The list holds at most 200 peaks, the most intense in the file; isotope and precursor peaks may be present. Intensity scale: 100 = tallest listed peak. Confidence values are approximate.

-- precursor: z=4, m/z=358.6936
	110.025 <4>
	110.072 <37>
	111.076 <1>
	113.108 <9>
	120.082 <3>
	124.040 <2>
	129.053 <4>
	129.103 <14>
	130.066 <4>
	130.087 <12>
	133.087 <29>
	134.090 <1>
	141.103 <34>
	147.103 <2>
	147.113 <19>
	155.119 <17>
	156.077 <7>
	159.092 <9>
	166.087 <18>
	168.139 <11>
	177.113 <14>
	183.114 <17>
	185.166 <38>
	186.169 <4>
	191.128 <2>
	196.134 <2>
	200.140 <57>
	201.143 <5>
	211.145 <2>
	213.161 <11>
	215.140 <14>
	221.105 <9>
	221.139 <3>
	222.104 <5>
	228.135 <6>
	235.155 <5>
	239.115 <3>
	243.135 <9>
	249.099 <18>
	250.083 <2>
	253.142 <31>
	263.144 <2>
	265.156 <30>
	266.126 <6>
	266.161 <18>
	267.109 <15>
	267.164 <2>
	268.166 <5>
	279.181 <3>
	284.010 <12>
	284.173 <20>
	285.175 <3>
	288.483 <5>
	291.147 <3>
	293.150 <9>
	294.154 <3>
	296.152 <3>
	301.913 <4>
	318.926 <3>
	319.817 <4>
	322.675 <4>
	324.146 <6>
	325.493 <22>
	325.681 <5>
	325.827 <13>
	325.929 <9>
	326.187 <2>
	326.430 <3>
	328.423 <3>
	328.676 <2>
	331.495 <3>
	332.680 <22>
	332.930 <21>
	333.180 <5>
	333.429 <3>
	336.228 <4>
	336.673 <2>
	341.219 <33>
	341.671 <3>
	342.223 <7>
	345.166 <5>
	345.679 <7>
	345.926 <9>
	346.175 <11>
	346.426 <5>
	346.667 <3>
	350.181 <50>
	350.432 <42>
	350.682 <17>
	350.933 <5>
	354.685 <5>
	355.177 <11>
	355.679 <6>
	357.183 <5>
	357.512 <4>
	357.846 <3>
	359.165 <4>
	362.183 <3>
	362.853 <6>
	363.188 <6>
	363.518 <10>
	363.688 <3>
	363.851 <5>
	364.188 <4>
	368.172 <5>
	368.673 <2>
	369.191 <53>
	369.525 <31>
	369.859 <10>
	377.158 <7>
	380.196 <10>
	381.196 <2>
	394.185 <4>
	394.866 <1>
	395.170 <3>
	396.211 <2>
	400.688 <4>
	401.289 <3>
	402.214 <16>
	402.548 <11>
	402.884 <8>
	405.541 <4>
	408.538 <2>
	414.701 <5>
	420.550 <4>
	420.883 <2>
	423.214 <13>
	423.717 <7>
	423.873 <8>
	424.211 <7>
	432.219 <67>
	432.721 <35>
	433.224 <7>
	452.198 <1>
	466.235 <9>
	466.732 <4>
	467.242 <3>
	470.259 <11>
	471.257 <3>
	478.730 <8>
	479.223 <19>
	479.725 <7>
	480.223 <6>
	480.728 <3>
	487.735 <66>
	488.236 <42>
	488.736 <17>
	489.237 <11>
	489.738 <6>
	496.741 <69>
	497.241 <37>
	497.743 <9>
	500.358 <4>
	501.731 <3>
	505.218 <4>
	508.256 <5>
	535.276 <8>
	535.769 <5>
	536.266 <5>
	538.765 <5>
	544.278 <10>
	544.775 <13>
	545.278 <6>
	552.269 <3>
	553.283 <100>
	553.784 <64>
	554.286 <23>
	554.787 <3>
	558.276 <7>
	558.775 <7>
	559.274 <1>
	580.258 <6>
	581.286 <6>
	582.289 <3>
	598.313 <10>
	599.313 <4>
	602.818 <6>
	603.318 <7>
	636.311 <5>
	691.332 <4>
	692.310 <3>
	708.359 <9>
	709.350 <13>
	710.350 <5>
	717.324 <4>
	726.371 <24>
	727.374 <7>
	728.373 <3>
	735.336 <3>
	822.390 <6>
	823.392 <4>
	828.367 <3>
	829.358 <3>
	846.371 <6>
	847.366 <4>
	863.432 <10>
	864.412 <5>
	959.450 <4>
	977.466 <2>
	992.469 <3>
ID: NIVLEHQQWHK - confident, 99%
Modified residues: none; Chemical formula: C65H98N20O17; Explained intensity: 56%; Backbone bonds with an ion: 8 of 10; Protein match: snRNA-activating protein complex subunit 1 (SNAPC1, Q16533); Location: 218-228; Protein's organism: Homo sapiens
Explained peaks:
y1 +K: 147.11
y2 +H: 284.17
y4 +QW: 598.31
y5 +Q: 726.37
y6 +H: 863.43
y6^2+: 432.22
y6^3+: 288.48
y7 +E: 992.47
y7^2+: 496.74
y7^3+: 331.50
y8^2+ +L: 553.28
y8^3+: 369.19
y9^2+ +V: 602.82
y9^3+: 402.21
y9^4+: 301.91
b2 +NI: 228.14
y1-H2O: 129.10
y1-NH3: 130.09
y2-H2O: 266.16
y4-NH3: 581.29
y4-NH3^2+: 291.15
y5-NH3: 709.35
y5-NH3^2+: 355.18
y7-H2O^2+: 487.74
y8-H2O^2+: 544.28
y8-NH3^2+: 544.78
a2: 200.14
int(IV-CO): 185.17
int(IV): 213.16
int(LE-CO): 215.14
int(EH-CO): 239.12
int(LE): 243.14
int(EH-H2O): 249.10
int(HQ): 266.13
int(EH): 267.11
int(WH-CO): 296.15
int(WH): 324.15
int(LEH-H2O): 362.18
int(EHQ-H2O): 377.16
int(LEH): 380.20
int(HQQ): 394.19
int(EHQ): 395.17
int(LEHQ): 508.26
H immonium: 110.07
W immonium: 159.09
H immonium 13C: 111.08
int(IV-CO) 13C: 186.17
a2 13C: 201.14
y2-H2O 13C: 267.16
y2 13C: 285.18
y5-NH3^2+ 13C: 355.68
y8^3+ 13C: 369.53
y8^3+ 13C2: 369.86
int(LEH) 13C: 381.20
y9^3+ 13C: 402.55
y9^3+ 13C2: 402.88
y6^2+ 13C: 432.72
y6^2+ 13C2: 433.22
y7-H2O^2+ 13C: 488.24
y7-H2O^2+ 13C2: 488.74
y7-H2O^2+ 13C3: 489.24
y7^2+ 13C: 497.24
y7^2+ 13C2: 497.74
y8-NH3^2+ 13C: 545.28
y8^2+ 13C: 553.78
y8^2+ 13C2: 554.29
y8^2+ 13C3: 554.79
y4-NH3 13C: 582.29
y4 13C: 599.31
y9^2+ 13C: 603.32
y5-NH3 13C: 710.35
y5 13C: 727.37
y5 13C2: 728.37

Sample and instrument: organism=Homo sapiens. Enzyme: trypsin. Fragmentation mode: HCD.